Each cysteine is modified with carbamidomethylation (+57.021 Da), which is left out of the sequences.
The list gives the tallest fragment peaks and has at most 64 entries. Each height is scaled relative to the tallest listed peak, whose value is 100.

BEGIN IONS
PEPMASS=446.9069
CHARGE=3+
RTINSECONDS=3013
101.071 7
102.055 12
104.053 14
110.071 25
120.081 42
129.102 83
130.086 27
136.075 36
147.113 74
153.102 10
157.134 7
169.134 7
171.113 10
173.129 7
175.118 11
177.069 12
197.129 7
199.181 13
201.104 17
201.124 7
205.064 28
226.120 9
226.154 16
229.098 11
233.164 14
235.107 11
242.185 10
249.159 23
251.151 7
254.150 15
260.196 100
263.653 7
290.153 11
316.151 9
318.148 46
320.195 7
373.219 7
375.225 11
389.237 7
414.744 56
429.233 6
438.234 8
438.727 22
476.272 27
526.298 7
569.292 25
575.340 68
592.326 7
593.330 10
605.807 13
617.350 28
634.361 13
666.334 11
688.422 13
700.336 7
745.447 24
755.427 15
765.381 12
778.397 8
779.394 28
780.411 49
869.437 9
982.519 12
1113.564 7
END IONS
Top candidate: KPMIDDLHLEK
Match probability: 0.95
Modified residues: none
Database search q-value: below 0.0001
Order not fixed by the main ion series: L9-E10
What each peak is:
102.055,Imm-E
104.053,Imm-M
110.071,Imm-H
129.102,y1-H2O
130.086,y1-NH3
147.113,y1
226.154,b2
263.653,y4++
320.195,y5++
389.237,y3
526.298,y4
605.807,y10++
700.336,b6
869.437,y7
982.519,y8
1113.564,y9

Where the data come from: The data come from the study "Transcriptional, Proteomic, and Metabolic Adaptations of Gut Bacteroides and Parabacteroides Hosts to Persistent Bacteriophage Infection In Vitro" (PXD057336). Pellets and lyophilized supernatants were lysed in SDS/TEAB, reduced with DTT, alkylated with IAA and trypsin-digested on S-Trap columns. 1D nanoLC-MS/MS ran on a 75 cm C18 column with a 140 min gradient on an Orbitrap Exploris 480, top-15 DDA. Digested with trypsin. The spectra come from Orbitrap Exploris 480, and fragmentation was by HCD.